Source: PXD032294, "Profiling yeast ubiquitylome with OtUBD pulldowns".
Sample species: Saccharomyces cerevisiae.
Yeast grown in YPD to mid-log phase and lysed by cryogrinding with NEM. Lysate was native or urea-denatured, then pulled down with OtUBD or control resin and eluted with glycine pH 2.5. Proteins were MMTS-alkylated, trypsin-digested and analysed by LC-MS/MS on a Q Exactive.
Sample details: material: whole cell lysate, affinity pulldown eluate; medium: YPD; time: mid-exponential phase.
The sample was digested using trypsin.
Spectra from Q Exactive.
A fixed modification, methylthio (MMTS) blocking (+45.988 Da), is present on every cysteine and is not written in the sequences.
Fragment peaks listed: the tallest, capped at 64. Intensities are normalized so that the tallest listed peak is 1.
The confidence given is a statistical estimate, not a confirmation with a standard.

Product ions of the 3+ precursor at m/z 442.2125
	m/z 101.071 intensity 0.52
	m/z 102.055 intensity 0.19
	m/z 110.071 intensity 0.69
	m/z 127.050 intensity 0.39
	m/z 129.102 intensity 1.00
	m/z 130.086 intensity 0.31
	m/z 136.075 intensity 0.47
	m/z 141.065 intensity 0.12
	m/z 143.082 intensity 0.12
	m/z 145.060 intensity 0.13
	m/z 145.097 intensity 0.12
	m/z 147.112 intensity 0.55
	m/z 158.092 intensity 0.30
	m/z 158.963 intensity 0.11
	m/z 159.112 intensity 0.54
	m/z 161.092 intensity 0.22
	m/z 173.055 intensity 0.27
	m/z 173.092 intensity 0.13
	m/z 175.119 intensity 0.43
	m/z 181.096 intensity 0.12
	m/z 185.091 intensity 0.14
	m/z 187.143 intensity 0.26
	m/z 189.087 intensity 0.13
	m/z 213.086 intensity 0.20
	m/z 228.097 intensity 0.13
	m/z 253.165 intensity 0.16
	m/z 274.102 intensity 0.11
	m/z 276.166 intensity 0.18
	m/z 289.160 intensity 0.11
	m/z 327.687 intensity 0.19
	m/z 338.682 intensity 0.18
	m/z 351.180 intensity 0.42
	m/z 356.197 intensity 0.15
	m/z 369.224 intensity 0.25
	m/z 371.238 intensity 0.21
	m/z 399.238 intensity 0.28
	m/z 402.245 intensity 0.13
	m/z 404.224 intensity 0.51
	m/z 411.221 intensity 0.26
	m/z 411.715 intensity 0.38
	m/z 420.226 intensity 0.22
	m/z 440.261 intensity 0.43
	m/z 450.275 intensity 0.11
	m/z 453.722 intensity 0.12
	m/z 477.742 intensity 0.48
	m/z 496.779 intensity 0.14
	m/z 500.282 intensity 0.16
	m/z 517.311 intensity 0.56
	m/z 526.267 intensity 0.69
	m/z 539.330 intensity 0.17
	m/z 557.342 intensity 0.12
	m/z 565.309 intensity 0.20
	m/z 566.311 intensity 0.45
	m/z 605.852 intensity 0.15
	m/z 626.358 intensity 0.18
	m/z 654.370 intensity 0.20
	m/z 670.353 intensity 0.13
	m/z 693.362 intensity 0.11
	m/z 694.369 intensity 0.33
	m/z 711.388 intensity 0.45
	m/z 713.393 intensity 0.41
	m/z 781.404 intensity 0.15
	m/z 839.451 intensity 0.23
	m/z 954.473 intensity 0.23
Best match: GDTPDQGHLQTR
Confidence: very high
Also possible: none
PTMs: none | Chemical formula: C53H85N19O21 | Calculated mass: 1323.6167 Da | Precursor mass error: -0.8 ppm | Bond coverage: 10 of 11 | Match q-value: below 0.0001 | From protein: Clathrin heavy chain (CHC1, P22137) | Position in protein: 578-589 | Precursor neutral mass: 1323.616 Da
Annotated peaks: [(101.071, "imm Q"), (110.071, "imm H"), (145.060, "a2"), (158.092, "y1-NH3"), (173.055, "b2"), (175.119, "y1"), (185.091, "internal-PD-CO"), (213.086, "internal-PD"), (274.102, "b3"), (276.166, "y2"), (327.687, "y5^2"), (351.180, "y9^3"), (356.197, "y6^2"), (404.224, "y3"), (411.221, "y7-H2O^2"), (411.715, "y7-NH3^2"), (420.226, "y7^2"), (477.742, "y8^2"), (500.282, "y4-NH3"), (517.311, "y4"), (526.267, "y9^2"), (654.370, "y5"), (711.388, "y6"), (839.451, "y7"), (954.473, "y8")]